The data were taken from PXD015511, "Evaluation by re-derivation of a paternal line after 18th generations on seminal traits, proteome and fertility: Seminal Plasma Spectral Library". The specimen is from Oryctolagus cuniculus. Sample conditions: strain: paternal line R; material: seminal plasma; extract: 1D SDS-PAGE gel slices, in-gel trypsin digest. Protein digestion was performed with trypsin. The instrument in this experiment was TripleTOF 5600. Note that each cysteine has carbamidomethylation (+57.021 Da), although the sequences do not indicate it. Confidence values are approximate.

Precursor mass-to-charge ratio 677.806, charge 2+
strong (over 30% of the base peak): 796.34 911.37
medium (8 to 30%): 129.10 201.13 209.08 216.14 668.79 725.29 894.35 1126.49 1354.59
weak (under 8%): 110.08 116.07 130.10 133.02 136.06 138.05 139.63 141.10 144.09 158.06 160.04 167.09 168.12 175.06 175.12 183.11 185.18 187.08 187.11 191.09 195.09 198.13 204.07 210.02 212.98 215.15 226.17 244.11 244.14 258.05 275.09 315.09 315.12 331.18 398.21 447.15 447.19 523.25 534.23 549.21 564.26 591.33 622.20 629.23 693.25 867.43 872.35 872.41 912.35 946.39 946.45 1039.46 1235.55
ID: EVSKDACNEFR (prob. 95%)
Modifications: only the fixed ones | Monoisotopic mass: 1353.5983 Da | Measured neutral mass: 1353.597 Da
Ion assignments: 175.12 = y1+ +R, 796.34 = y6+, 911.37 = y7+ +D, 1039.46 = y8+ +K, 1126.49 = y9+ +S, 447.19 = y7-H2O++